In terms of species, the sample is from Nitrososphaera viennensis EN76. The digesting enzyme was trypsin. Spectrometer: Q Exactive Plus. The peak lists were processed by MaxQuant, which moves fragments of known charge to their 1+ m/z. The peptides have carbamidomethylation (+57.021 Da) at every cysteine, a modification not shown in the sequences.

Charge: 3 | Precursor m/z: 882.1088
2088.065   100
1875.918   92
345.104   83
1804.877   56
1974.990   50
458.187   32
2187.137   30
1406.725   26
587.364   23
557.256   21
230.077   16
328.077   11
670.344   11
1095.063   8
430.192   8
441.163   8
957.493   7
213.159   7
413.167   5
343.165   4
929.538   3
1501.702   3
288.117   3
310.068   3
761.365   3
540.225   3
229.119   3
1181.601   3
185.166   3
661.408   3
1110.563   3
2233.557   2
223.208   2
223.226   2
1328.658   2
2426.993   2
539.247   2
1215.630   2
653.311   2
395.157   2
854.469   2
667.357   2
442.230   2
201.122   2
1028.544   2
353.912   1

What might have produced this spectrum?
  DNDLVLVAPWDFQSDRADIIWR | 0.99

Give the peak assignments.
185.166 = int. LV-CO | 201.122 = int. DL-CO | 213.159 = int. LV | 229.119 = int. DL | 230.077 = b2 | 328.077 = b3-NH3 | 345.104 = b3 | 430.192 = a4 | 441.163 = b4-NH3 | 442.230 = int. NDLV | 458.187 = b4 | 539.247 = b5-H2O | 540.225 = b5-NH3 | 557.256 = b5 | 587.364 = y4 | 653.311 = b6-NH3 | 670.344 = b6 | 761.365 = y12 2+ | 929.538 = y7 | 1406.725 = y11 | 1804.877 = y14 | 1875.918 = y15 | 1974.990 = y16 | 2088.065 = y17 | 2187.137 = y18